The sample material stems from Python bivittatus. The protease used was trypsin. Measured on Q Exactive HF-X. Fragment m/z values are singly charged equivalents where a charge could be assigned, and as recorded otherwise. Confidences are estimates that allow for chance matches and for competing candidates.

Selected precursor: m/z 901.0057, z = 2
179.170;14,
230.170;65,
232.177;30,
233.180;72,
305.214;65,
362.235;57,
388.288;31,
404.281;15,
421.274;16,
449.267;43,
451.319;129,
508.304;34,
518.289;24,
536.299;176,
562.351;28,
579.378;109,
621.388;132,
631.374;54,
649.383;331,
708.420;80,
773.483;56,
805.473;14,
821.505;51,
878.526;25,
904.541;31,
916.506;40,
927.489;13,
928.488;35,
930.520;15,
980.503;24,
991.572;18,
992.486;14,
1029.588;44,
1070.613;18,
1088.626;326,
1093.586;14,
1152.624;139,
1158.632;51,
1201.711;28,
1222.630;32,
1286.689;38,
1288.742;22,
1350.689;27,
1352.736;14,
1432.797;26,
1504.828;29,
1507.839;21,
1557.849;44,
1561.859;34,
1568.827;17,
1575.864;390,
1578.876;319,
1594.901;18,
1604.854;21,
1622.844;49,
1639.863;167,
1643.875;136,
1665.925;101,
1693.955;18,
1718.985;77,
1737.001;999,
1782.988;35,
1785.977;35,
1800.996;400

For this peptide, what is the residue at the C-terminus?
That is lysine (K).

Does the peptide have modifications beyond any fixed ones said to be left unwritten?
Yes, it is modified: a TMTpro tag on the N-terminus, oxidation on M7 and a TMTpro tag on K11.

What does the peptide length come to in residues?
The peptide is 11 residues long.

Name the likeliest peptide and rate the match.
(tmtpro)-GSSLPSM(ox)LEQK(tmtpro)
ID confidence: 0.99

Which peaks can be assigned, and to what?
305.214 -> intact tag; 362.235 -> b1; 421.274 -> a2; 449.267 -> b2; 451.319 -> y1; 508.304 -> a3; 518.289 -> b3-H2O; 536.299 -> b3; 562.351 -> y2-NH3; 579.378 -> y2; 621.388 -> a4; 631.374 -> b4-H2O; 649.383 -> b4; 708.420 -> y3; 821.505 -> y4; 904.541 -> y5-CH4SO; 916.506 -> b7-CH4SO; 980.503 -> b7; 991.572 -> y6-CH4SO; 1029.588 -> b8-CH4SO; 1088.626 -> y7-CH4SO; 1093.586 -> b8; 1152.624 -> y7; 1158.632 -> b9-CH4SO; 1201.711 -> y8-CH4SO; 1222.630 -> b9; 1286.689 -> b10-CH4SO; 1288.742 -> y9-CH4SO; 1350.689 -> b10; 1352.736 -> y9; 1800.996 -> precursor

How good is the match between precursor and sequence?
Compared with the calculated m/z (901.0047), the error amounts to +1.1 ppm.

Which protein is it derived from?
Dematin (DMTN, A0A9F5N100), residues 342 to 352.

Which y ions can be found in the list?
y1, y2, y3, y4, y7 and y9.